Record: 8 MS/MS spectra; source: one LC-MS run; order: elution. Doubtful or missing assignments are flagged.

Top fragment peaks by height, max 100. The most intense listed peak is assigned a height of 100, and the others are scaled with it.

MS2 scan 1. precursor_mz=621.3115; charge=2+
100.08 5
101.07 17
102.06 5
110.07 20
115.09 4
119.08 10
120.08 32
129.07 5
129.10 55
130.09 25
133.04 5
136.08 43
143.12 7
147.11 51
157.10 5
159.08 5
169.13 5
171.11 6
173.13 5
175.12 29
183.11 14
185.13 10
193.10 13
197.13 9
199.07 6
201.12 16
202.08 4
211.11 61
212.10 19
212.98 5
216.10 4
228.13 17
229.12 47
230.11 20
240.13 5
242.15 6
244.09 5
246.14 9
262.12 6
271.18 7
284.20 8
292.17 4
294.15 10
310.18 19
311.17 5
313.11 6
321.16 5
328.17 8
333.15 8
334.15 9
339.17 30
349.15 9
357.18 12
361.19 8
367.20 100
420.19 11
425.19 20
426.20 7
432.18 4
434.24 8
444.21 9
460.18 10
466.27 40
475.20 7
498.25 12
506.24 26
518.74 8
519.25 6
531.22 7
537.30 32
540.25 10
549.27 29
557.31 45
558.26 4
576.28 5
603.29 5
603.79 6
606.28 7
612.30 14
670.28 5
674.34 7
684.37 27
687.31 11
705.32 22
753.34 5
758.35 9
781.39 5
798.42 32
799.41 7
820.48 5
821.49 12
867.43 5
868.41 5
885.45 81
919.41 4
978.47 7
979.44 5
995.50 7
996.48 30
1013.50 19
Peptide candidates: {"[Formyl]-VTQSNFAVGYK": "probable, 90%"}
Peak annotations:
a1	100.08
imm. Q	101.07
imm. F	120.08
y1-H2O	129.10
y1-NH3	130.09
imm. Y	136.08
int(AV-CO)	143.12
y1	147.11
int(VG)	157.10
int(AV)	171.11
a2	201.12
int(SN)	202.08
b2-H2O	211.11
int(TQ-H2O)	212.10
int(QS)	216.10
int(AVG)	228.13
b2	229.12
int(TQ)	230.11
int(NF)	262.12
y2-H2O	292.17
y2	310.18
int(NFA)	333.15
b3-H2O	339.17
int(SNF)	349.15
b3	357.18
y3	367.20
int(SNFA)	420.19
b4-H2O	426.20
b4	444.21
y4	466.27
y9-H2O²⁺	498.25
y5	537.30
b5	558.26
y6	684.37
b6-H2O	687.31
b6	705.32
b7-H2O	758.35
y7-NH3	781.39
y7	798.42
y8-H2O	867.43
y8-NH3	868.41
y8	885.45
y9-H2O	995.50
y9-NH3	996.48
y9	1013.50

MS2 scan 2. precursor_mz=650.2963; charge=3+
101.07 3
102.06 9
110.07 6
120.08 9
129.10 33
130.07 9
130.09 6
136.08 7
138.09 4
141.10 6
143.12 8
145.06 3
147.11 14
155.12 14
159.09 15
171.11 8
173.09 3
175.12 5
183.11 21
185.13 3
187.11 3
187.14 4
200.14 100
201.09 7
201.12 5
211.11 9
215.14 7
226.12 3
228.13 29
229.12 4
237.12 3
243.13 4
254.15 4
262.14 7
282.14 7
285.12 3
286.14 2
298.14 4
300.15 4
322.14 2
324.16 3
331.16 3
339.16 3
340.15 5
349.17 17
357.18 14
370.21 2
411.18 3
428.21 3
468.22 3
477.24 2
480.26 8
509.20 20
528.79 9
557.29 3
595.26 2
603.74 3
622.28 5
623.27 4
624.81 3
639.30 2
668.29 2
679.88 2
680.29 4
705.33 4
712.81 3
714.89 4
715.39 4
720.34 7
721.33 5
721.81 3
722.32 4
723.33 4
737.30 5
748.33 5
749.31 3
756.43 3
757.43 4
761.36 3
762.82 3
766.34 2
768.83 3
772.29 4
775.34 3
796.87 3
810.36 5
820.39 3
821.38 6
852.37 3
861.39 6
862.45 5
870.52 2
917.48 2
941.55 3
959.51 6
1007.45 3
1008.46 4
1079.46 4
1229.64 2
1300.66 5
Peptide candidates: {"NLEAVETLGSTSTIC[Carbamidomethyl]SDK + an aluminium ion in place of three protons (+23.958 Da) (site open)": "probable, 90%"}
Peak annotations:
imm. E	102.06
y1-H2O	129.10
y1-NH3	130.09
int(AV-CO)	143.12
int(GS)	145.06
y1	147.11
int(AV)	171.11
int(EA-CO)	173.09
int(TL-CO)	187.14
a2	200.14
int(EA)	201.09
b2-NH3	211.11
int(TL)	215.14
b2	228.13
int(LE)	243.13
y2	262.14
int(EAV-H2O)	282.14
int(EAV)	300.15
y3-H2O	331.16
b3-H2O	339.16
b3-NH3	340.15
y3	349.17
b3	357.18
b4-NH3	411.18
b4	428.21
y4	509.20
y5	622.28
b6	680.29
y6-H2O	705.33
y6	723.33
y7	810.36
y16-H2O²⁺	852.37

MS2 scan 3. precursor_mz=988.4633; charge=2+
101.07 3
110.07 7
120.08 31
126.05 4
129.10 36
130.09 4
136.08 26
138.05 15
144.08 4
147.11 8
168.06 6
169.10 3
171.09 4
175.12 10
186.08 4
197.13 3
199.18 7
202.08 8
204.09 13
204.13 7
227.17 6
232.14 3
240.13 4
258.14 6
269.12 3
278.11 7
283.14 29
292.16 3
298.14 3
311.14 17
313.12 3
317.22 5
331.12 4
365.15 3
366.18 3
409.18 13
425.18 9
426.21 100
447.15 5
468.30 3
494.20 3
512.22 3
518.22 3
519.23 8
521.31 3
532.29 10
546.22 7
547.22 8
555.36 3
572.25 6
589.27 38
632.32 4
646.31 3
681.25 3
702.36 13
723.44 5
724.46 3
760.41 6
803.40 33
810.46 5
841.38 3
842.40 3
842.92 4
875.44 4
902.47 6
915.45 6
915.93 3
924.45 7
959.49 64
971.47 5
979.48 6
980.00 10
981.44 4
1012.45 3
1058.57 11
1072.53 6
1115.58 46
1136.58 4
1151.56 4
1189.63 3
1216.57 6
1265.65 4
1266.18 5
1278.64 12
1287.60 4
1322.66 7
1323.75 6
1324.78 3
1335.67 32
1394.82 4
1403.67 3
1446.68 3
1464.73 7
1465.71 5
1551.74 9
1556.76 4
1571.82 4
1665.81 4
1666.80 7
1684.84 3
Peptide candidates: {"FYNSEGYGVGVTLYPN[Ammonia-loss]GR": "favoured, 75%"}
Peak annotations:
imm. F	120.08
imm. Y	136.08
y1	175.12
int(NS)	202.08
y2	232.14
int(GVT-H2O)	240.13
int(GVT)	258.14
int(YN)	278.11
a2	283.14
b2	311.14
int(NSE-H2O)	313.12
int(NSE)	331.12
int(YNS)	365.15
y4-NH3	409.18
b3	425.18
y4	426.21
b4-H2O	494.20
b4	512.22
y5-NH3	572.25
y5	589.27
b6-NH3	681.25
y6	702.36
y7	803.40
y8	902.47
y9	959.49
y10	1058.57
y11	1115.58
y12	1278.64
y13	1335.67
y15	1551.74

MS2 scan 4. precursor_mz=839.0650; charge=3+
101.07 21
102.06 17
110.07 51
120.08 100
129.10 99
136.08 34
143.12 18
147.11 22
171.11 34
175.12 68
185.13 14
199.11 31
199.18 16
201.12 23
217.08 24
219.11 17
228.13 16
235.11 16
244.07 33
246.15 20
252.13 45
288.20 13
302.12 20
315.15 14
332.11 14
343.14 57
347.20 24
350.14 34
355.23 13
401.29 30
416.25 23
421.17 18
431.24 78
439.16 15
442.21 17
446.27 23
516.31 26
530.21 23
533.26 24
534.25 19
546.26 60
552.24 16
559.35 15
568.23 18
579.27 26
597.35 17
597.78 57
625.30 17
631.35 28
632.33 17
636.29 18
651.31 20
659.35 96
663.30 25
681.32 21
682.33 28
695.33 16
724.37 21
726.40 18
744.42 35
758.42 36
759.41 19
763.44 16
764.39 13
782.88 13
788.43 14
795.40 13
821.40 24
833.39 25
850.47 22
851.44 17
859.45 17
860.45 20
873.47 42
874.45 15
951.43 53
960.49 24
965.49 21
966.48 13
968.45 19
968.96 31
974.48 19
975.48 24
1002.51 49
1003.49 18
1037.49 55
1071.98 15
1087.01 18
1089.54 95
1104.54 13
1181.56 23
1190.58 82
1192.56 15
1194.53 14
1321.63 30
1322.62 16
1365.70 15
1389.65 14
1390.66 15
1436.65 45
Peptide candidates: {"FSDFALIDDTPTSEDTVLDGQAR as its M+2 isotope": "secure, 99%"}
Peak annotations:
imm. Q	101.07
imm. E	102.06
imm. F	120.08
y1	175.12
b2	235.11
y2	246.15
b3	350.14
int(SDFA)	421.17
y4	431.24
int(PTSED)	530.21
y5	546.26
b5	568.23
y6	659.35
b6-H2O	663.30
b6	681.32
y7	758.42
y8	859.45
y8 iso1	860.45
y9	974.48
y9 iso1	975.48
y11	1190.58

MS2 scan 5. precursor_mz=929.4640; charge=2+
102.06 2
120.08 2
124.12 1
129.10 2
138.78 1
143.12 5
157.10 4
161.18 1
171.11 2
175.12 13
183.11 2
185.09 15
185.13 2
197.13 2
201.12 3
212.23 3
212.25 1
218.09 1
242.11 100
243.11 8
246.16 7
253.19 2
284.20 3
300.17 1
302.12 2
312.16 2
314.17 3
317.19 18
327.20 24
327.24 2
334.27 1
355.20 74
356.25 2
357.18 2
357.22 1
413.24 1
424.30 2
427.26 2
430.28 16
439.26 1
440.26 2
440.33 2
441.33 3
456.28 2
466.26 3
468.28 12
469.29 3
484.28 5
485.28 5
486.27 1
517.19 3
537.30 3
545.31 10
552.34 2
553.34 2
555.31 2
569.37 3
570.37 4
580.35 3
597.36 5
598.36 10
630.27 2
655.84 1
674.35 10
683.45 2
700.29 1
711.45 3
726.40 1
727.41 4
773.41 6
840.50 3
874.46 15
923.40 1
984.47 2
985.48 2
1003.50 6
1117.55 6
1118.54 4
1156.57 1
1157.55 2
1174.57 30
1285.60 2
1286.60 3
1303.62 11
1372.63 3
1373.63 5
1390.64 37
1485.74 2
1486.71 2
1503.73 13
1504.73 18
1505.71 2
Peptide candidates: {"[Formyl]-GVGIISEGNETVEDIAAR": "probable, 90%"}
Peak annotations:
imm. E	102.06
int(GI-CO)	143.12
a2	157.10
int(GI)	171.11
y1	175.12
int(IS-H2O)	183.11
b2	185.09
int(IA)	185.13
int(IS)	201.12
b3	242.11
y2	246.16
int(GII)	284.20
y3-NH3	300.17
y3	317.19
a4	327.20
b4	355.20
y4	430.28
b5	468.28
b6-H2O	537.30
y5	545.31
b6	555.31
y6	674.35
y7	773.41
y8	874.46
b10	984.47
y9-H2O	985.48
y9	1003.50
y10	1117.55
y11-H2O	1156.57
y11-NH3	1157.55
y11	1174.57
y12-H2O	1285.60
y12-NH3	1286.60
y12	1303.62
y13-H2O	1372.63
y13-NH3	1373.63
y13	1390.64
y14-NH3	1486.71
y14	1503.73
y14 iso1	1504.73

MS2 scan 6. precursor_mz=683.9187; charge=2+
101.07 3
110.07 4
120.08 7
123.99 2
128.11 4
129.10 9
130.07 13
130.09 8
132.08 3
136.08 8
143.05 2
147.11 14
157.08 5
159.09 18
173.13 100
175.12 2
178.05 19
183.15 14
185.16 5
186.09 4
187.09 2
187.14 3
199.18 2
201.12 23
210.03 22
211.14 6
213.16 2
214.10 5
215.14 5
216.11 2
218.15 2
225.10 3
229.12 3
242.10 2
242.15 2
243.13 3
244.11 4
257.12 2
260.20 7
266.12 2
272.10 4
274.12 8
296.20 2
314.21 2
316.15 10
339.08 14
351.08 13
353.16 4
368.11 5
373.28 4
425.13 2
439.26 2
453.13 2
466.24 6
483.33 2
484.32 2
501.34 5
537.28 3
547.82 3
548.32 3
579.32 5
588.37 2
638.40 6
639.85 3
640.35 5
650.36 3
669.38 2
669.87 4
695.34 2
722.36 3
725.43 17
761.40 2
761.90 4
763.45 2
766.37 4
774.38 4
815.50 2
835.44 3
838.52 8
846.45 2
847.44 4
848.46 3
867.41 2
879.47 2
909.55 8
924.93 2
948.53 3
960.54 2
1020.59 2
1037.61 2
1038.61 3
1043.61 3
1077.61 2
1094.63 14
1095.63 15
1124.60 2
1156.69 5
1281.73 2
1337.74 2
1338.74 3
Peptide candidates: {"PILDLNISLAVAK": "probable, 90%"}
Peak annotations:
y1-H2O	129.10
y1-NH3	130.09
y1	147.11
a2	183.15
y2-NH3	201.12
b2	211.14
y2	218.15
b4	439.26
y5-NH3	484.32
y5	501.34
y6	588.37
y8	815.50
y10	1043.61
y11	1156.69

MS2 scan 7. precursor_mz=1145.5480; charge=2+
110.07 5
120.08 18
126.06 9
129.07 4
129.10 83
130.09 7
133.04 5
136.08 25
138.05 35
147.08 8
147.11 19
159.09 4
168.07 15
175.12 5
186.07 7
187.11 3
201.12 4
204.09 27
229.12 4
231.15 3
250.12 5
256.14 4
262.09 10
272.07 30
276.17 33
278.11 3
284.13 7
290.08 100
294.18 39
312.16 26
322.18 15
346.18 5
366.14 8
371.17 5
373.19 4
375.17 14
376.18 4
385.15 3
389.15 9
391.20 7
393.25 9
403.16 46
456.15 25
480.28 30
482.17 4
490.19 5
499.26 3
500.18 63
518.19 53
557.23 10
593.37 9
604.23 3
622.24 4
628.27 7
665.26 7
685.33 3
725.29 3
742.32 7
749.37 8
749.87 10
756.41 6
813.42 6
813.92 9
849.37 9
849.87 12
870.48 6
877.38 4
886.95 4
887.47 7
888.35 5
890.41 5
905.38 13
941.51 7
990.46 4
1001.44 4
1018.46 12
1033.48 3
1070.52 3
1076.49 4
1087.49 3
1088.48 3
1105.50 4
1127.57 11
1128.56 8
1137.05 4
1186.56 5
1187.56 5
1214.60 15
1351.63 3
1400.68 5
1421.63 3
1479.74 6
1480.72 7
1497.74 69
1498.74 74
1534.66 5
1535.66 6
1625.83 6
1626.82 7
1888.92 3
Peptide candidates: {"[Formyl]-TC[Carbamidomethyl]IDFKPWSGEANYISVFK": "probable, 90%"}
Peak annotations:
imm. F	120.08
y1-H2O	129.10
y1-NH3	130.09
imm. C(cam)	133.04
imm. Y	136.08
y1	147.11
imm. W	159.09
int(SV)	187.11
int(IS)	201.12
int(ID)	229.12
int(NY-CO)	250.12
a2	262.09
b2-H2O	272.07
y2-H2O	276.17
int(NY)	278.11
b2	290.08
y2	294.18
int(PWS)	371.17
a3	375.17
b3-H2O	385.15
int(C[Carbamidomethyl]ID)	389.15
int(DFK)	391.20
y3	393.25
b3	403.16
y4	480.28
a4	490.19
int(KPWS)	499.26
b4-H2O	500.18
b4	518.19
int(PWSGE)	557.23
y5	593.37
int(PWSGEA)	628.27
b5	665.26
y13²⁺	749.37
y13²⁺ iso1	749.87
y14²⁺	813.42
y14²⁺ iso1	813.92
b14²⁺	849.37
b14²⁺ iso1	849.87
y15²⁺	886.95
b7	890.41
y8	941.51
b8	1076.49
y10	1127.57
y11	1214.60
y12	1400.68
y13-NH3	1480.72
y13	1497.74
y13 iso1	1498.74
b13	1534.66
b13 iso1	1535.66
y14	1625.83

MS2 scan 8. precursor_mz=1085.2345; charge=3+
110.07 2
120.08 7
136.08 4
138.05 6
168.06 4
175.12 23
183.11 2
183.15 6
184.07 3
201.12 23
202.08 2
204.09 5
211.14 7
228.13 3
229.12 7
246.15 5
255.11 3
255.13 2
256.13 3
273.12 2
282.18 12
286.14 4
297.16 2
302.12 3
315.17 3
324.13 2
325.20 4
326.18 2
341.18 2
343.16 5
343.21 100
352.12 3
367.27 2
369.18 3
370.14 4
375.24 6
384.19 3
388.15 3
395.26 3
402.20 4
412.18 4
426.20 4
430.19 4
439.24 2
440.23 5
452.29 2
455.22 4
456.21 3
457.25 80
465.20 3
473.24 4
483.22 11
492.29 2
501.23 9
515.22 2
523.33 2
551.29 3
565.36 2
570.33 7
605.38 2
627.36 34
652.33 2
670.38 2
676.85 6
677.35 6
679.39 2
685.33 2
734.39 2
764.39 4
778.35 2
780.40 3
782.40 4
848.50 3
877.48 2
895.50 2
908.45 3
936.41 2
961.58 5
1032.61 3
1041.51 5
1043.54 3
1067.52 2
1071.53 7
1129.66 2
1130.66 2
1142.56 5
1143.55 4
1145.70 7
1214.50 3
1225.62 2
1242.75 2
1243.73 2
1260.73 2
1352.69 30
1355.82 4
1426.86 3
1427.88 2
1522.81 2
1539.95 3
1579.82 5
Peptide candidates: {"DLGGSAPLAIGLSVALGHLLAIDYTGC[Trioxidation]GINPAR": "probable, 90%"}
Peak annotations:
imm. H	110.07
imm. Y	136.08
y1	175.12
int(PL-CO)	183.15
int(GGS-H2O)	184.07
a2	201.12
int(GGS)	202.08
int(PL)	211.14
int(IN)	228.13
b2	229.12
y2	246.15
int(SAP)	256.13
int(GGSA)	273.12
int(APL)	282.18
b3	286.14
a4	315.17
y3-H2O	325.20
y3-NH3	326.18
b4	343.16
y3	343.21
int(PLAI)	395.26
a5	402.20
b5-H2O	412.18
b5	430.19
y4-H2O	439.24
y4-NH3	440.23
int(PLAIG)	452.29
y4	457.25
a6	473.24
b6-H2O	483.22
b6	501.23
y5	570.33
y6	627.36
b9-H2O	764.39
y7	778.35
b9	782.40
b10-H2O	877.48
y11	1214.50

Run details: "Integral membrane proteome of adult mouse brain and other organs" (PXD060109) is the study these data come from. The sample comes from Mus musculus. Sample details: genotype: wild type; material: kidney; extract: integral membrane fraction (carbonate-extracted); time: adult. Digested with trypsin.